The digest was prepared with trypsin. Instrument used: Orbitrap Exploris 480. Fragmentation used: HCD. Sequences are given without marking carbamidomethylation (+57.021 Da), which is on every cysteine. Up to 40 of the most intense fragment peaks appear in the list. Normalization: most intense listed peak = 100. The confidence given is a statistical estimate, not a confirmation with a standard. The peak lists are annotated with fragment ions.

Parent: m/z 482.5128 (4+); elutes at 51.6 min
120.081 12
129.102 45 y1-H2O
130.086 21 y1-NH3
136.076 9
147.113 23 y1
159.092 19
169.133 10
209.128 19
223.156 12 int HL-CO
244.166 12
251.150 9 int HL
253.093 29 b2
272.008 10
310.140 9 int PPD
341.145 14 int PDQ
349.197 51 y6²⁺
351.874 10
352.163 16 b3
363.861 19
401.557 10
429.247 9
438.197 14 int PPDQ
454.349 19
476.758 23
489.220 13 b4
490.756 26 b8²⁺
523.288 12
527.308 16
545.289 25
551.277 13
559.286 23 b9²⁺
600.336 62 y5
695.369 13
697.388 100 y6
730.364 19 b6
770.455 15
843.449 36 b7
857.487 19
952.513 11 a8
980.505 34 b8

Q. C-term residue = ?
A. Lysine, i.e. K.

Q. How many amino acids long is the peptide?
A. 16 residues.

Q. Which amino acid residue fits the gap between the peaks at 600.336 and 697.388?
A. Difference 97.052, in line with proline (P) (residue mass 97.053).

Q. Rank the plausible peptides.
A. DHVHLQLHHLPPDQLK [high]

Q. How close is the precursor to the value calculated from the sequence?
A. Since the calculated m/z is 482.5129, the error works out to -0.2 ppm.

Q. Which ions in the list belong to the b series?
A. b2, b3, b4, b6, b7, b8 and b9.